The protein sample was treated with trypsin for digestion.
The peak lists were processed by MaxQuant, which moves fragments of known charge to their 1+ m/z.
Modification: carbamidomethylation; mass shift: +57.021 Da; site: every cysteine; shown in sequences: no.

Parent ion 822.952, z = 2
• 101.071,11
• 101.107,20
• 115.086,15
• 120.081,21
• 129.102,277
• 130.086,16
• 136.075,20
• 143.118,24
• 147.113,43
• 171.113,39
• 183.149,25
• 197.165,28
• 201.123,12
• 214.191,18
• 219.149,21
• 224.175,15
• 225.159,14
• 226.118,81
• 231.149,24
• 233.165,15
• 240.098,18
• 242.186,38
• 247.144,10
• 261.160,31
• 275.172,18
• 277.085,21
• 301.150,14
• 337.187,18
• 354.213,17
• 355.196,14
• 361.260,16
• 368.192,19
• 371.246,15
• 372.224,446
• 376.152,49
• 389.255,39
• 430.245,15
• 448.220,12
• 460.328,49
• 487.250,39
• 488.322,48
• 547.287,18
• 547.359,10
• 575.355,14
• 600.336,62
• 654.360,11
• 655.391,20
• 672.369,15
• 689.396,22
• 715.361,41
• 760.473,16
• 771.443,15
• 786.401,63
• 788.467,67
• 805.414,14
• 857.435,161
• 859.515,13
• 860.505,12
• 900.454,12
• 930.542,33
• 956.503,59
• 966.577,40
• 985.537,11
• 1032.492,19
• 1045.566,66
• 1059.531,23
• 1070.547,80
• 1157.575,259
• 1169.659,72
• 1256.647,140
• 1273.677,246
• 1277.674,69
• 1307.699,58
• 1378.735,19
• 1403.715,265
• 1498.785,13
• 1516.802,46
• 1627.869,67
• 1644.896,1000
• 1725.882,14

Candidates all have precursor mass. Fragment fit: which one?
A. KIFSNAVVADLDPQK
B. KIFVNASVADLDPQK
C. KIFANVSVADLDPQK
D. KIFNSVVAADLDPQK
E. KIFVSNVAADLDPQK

KIFVSNVAADLDPQK, labeled E. For the b and y ions, the match counts are 17 for A, 19 for B, 17 for C, 21 for D and 24 for E.

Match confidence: confident, 99%
Annotation: 101.071 imm. Q; 101.107 a1; 120.081 imm. F; 129.102 y1-H2O; 130.086 y1-NH3; 143.118 internal VA-CO; 147.113 y1; 171.113 internal VA; 214.191 a2; 219.149 internal FV-CO; 224.175 b2-H2O; 225.159 b2-NH3; 226.118 internal PQ; 233.165 internal IF-CO; 242.186 b2; 247.144 internal FV; 261.160 internal IF; 275.172 y2; 301.150 internal VSN; 354.213 y3-H2O; 355.196 y3-NH3; 361.260 a3; 371.246 b3-H2O; 372.224 y3; 389.255 b3; 448.220 internal FVSN; 460.328 a4; 487.250 y4; 488.322 b4; 547.359 a5; 575.355 b5; 600.336 y5; 672.369 b6-NH3; 689.396 b6; 715.361 y6; 760.473 a7; 771.443 b7-NH3; 786.401 y7; 788.467 b7; 857.435 y8; 930.542 b9; 956.503 y9; 1045.566 b10; 1070.547 y10; 1157.575 y11; 1256.647 y12; 1273.677 b12; 1403.715 y13; 1498.785 b14; 1516.802 y14; 1644.896 prec